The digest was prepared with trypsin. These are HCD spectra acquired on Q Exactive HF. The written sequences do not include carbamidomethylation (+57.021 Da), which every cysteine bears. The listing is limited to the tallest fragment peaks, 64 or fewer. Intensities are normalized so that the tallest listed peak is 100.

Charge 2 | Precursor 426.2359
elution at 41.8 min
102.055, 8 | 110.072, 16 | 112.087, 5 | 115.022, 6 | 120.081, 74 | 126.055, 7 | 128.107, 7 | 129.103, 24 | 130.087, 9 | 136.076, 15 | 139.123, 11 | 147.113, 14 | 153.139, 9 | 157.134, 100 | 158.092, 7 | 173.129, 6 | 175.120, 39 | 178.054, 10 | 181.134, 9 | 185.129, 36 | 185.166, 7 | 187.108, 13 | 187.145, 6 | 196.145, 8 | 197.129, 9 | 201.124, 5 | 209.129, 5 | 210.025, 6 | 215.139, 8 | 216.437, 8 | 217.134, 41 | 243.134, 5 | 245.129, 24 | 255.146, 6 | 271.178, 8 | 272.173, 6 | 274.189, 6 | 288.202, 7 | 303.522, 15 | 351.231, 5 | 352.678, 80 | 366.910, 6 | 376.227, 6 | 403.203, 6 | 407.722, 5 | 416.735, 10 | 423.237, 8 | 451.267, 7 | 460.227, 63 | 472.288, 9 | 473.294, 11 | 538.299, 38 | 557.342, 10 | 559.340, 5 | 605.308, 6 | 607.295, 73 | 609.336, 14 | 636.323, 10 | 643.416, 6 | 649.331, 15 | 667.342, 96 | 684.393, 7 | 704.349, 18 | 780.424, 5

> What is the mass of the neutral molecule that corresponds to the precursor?
M = (m/z − 1.00728) × 2 = 850.457 Da.

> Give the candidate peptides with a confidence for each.
1. ALESYLR | very strong

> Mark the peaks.
a2 (157.134) | y5 (667.342) | y1 (175.120) | y4 (538.299) | b2 (185.129) | Y immonium (136.076) | y5-H2O (649.331) | E immonium (102.055) | y2-NH3 (271.178) | y2 (288.202) | y1-NH3 (158.092) | y3 (451.267) | y6 (780.424) | R-NH3 immonium (112.087)